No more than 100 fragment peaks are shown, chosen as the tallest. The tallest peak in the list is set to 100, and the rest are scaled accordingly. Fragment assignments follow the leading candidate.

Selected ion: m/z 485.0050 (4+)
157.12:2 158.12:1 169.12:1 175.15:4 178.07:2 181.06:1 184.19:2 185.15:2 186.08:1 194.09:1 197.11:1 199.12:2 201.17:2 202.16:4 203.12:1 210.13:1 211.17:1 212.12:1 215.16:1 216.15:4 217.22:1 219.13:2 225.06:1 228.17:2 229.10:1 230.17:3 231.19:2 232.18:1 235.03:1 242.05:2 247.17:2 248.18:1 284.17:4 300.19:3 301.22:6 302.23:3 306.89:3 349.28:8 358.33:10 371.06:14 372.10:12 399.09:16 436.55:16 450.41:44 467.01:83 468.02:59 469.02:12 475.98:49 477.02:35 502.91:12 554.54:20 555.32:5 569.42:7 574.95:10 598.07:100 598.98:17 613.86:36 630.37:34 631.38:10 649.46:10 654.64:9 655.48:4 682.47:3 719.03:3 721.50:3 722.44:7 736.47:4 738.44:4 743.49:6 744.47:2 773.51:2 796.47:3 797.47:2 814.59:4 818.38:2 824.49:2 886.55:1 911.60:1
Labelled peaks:
ion	m/z
b2	216.15
y10^3+	399.09
y9^2+	554.54
y14^3+	574.95
y10^2+	598.07
b5	630.37
b5 iso1	631.38
y11^2+	654.64
y12^2+	719.03
y6	736.47
b6	743.49
b6 iso1	744.47
Possible identities:
  SQK(fo)EEISDQKPIEHIK (prob. 0.30)
  (fo)-SQKEEISDQKPIEHIK (prob. 0.30)
  S(fo)QKEEISDQKPIEHIK (prob. 0.15)
  other (prob. 0.25)
The peaks do not settle the modification site.
Observed mass: 1935.991 Da

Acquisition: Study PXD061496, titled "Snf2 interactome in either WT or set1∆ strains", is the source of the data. Origin (species): Saccharomyces cerevisiae. Recorded for this sample: material: Snf2-GFP affinity purification; extract: GFP nanobody pull-down, in-gel trypsin digest. Digestion of the proteins employed trypsin. The experiment used Orbitrap Fusion as its mass spectrometer. MS2 resolution: low (0.5 m/z tolerance).